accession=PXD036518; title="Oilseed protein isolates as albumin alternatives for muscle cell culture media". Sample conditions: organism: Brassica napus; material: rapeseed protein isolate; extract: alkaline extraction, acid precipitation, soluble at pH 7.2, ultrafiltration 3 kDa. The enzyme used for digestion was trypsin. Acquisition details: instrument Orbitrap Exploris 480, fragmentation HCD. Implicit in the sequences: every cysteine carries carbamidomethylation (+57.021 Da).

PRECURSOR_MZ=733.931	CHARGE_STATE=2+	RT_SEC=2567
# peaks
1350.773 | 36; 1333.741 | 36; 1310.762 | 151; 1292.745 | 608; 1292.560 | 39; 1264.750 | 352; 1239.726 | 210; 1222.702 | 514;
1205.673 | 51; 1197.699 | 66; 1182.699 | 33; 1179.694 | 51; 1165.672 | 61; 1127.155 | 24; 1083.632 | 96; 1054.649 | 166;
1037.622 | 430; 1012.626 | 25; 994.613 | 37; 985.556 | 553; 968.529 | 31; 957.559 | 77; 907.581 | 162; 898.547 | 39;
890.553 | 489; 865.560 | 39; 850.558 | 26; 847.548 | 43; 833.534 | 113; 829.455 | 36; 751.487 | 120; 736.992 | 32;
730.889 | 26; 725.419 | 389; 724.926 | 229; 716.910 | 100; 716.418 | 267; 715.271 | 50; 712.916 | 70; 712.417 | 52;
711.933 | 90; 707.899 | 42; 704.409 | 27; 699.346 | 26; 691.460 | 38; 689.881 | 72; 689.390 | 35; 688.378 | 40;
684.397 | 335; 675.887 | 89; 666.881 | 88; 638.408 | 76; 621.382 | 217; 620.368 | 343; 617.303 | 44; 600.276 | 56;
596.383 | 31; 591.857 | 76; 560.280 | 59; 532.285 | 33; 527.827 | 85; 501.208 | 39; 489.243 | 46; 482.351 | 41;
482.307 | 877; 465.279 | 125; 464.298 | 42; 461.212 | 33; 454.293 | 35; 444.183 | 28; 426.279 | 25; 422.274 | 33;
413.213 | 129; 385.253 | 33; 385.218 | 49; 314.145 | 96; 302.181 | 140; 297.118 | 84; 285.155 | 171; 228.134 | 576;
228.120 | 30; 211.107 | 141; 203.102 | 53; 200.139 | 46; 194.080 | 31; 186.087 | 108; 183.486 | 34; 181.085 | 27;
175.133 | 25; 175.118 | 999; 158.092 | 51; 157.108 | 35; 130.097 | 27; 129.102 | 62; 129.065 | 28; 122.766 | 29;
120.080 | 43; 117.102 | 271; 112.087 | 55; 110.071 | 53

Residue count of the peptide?
Residue count: 13.

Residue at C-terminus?
Residue: arginine (R).

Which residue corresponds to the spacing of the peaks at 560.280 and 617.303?
The spacing comes out at 57.023. That corresponds to glycine (G), residue mass 57.021.

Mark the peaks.
| m/z | ion |
|---|---|
| 175.118 | y1 |
| 385.253 | y3 |
| 482.307 | y4 |
| 638.408 | y5 |
| 751.487 | y6 |
| 850.558 | y7 |
| 907.581 | y8 |
| 454.293 | y8(2+) |
| 1054.649 | y9 |
| 527.827 | y9(2+) |
| 1182.699 | y10 |
| 591.857 | y10(2+) |
| 1239.726 | y11 |
| 620.368 | y11(2+) |
| 684.397 | y12(2+) |
| 228.134 | b2 |
| 285.155 | b3 |
| 413.213 | b4 |
| 560.280 | b5 |
| 617.303 | b6 |
| 829.455 | b8 |
| 985.556 | b9 |
| 1292.745 | b12 |
| 157.108 | y1-18 |
| 158.092 | y1-17 |
| 464.298 | y4-18 |
| 465.279 | y4-17 |
| 621.382 | y5-17 |
| 833.534 | y7-17 |
| 890.553 | y8-17 |
| 1037.622 | y9-17 |
| 1165.672 | y10-17 |
| 1222.702 | y11-17 |
| 675.887 | y12-17(2+) |
| 211.107 | b2-17 |
| 600.276 | b6-17 |
| 699.346 | b7-17 |
| 968.529 | b9-17 |
| 200.139 | a2 |
| 385.218 | a4 |
| 532.285 | a5 |
| 957.559 | a9 |
| 1264.750 | a12 |
| 724.926 | parent-18(2+) |
| 725.419 | parent-17(2+) |
| 186.087 | internal QG |
| 314.145 | internal QGQ |
| 426.279 | internal GVIR |
| 461.212 | internal QGQF |
| 112.087 | immonium R-17 |
| 120.080 | immonium F |

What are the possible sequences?
VQGQFGVIRPPLR
Match confidence: confident, 99%

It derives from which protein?
Cruciferin CRU4 (CRU4, P33522, Brassica napus), residues 251 to 263 (shared; other genes: 5).

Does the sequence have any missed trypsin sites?
No missed cleavages.